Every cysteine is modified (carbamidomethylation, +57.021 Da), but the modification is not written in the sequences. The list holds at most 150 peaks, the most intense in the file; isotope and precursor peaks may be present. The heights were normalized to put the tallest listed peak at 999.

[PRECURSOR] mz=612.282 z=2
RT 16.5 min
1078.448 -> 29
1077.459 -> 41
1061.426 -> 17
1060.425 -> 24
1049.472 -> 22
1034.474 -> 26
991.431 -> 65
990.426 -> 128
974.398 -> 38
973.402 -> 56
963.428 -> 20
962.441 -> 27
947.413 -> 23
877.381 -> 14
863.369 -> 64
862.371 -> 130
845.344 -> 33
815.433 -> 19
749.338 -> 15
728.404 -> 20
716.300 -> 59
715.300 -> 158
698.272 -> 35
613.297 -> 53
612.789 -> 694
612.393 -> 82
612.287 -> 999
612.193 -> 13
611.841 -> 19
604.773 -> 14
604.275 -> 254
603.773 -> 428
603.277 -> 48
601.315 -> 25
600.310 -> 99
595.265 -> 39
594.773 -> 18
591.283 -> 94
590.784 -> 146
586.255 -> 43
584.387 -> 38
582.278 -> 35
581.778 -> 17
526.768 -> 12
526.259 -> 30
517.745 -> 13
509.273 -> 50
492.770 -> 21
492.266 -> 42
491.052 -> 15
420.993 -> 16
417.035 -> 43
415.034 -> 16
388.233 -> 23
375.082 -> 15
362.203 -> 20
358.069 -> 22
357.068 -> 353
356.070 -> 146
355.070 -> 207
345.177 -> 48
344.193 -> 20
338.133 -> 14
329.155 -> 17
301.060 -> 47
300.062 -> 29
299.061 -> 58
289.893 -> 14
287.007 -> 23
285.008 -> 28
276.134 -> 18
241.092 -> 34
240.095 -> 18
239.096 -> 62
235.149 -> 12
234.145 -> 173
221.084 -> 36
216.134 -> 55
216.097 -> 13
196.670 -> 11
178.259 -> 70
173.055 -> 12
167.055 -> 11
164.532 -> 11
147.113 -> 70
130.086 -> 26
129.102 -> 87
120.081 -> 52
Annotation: 147.113 y1 +K, 234.145 y2 +S, 362.203 y3 +Q, 509.273 y4 +F, 526.259 y8^2, 173.055 b1 +[Carbamyl]-E, 329.155 b2 +R, 586.255 b4 +EQ, 715.300 b5 +E, 862.371 b6 +F, 990.426 b7 +Q, 1077.459 b8 +S, 129.102 y1-H2O, 130.086 y1-NH3, 216.134 y2-H2O, 344.193 y3-H2O, 345.177 y3-NH3, 749.338 y6-NH3, 1034.474 y8-NH3, 517.745 y8-NH3^2, 698.272 b5-NH3, 845.344 b6-NH3, 973.402 b7-NH3, 1060.425 b8-NH3, 603.277 parent-H2O^2, 603.773 parent-NH3^2, 612.287 parent^2, 216.097 int. QS, 276.134 int. FQ, 120.081 Imm-F, 235.149 y2 iso1, 604.275 parent-NH3^2 iso1, 604.773 parent-NH3^2 iso2, 612.789 parent^2 iso1, 716.300 b5 iso1, 863.369 b6 iso1, 974.398 b7-NH3 iso1, 991.431 b7 iso1, 1061.426 b8-NH3 iso1
Putative IDs:
1. [Carbamyl]-EREQEFQSK - leaning, 80%
Neutral mass: 1222.549 Da

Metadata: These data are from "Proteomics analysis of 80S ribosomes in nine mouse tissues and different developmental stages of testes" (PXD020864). Organism: Mus musculus. Experimental condition: material: brain; time: adult; extract: 80S ribosome (monosome) proteins. Digestion protease: trypsin. Fragmentation by HCD; spectra measured on Orbitrap Fusion Lumos.